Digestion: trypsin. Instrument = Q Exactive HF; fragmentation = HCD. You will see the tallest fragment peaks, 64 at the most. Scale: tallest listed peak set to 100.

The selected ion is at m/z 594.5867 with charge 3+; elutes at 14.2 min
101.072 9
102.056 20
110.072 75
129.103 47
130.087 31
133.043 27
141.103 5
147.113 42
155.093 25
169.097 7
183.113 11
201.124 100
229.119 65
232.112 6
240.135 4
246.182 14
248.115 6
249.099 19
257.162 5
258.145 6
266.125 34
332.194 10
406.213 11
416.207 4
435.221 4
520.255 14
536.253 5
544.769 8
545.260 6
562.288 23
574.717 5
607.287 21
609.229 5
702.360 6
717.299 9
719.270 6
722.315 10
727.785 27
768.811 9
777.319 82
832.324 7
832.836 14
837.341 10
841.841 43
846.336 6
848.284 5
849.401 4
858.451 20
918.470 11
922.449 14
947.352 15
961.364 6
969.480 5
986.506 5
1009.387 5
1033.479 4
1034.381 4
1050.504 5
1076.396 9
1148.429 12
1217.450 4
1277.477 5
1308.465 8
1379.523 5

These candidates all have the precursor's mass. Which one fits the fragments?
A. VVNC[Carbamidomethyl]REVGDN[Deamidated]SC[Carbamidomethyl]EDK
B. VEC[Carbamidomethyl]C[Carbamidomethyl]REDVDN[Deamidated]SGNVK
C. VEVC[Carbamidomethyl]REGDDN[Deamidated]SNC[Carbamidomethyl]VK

VEVC[Carbamidomethyl]REGDDN[Deamidated]SNC[Carbamidomethyl]VK (C).

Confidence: high
Identified fragments:
147.11,y1
246.18,y2
406.21,y3
520.26,y4
607.29,y5
722.32,y6
837.34,y7
1009.39,y9
727.79,y12^2
777.32,y13^2
841.84,y14^2
229.12,b2
129.10,y1-H2O
130.09,y1-NH3
719.27,y12-NH3^2
768.81,y13-NH3^2
832.84,y14-H2O^2
201.12,a2
416.21,int. VC[Carbamidomethyl]R
102.06,Imm-E
133.04,Imm-C(cam)